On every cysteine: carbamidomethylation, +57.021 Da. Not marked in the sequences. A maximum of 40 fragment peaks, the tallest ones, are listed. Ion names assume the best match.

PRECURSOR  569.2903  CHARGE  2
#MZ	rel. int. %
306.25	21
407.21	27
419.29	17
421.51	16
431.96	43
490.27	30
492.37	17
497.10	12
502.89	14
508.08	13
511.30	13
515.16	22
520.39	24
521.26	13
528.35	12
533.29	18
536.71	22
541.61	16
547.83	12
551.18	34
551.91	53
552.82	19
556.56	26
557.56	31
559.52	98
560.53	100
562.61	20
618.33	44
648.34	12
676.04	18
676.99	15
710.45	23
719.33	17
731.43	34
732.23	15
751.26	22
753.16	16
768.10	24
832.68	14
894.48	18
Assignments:
560.53	precursor-H2O^2+
618.33	y5
731.43	y6
490.27	y4
407.21	b3
520.39	b4
306.25	y2
719.33	b6
419.29	y3
732.23	y6 13C
648.34	b5
ID: YDQLQALMR
Estimated confidence: 0.99
Modified residues: none; Mass error: +1.1 ppm; Explained intensity: 34%; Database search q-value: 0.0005; Protein match: phosphoglycerate mutase (2,3-diphosphoglycerate-independent) (KP509_03G047400, A0A8T2V3S1); Neutral mass: 1136.566 Da

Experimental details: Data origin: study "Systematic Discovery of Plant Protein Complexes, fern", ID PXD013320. Biological source: Ceratopteris richardii. Sample details: run type: fraction series; material: frond extract; extract: native extract, size exclusion chromatography. Proteins were digested with trypsin. The experiment used Orbitrap Fusion as its mass spectrometer. Fragment tolerance: 0.5 m/z.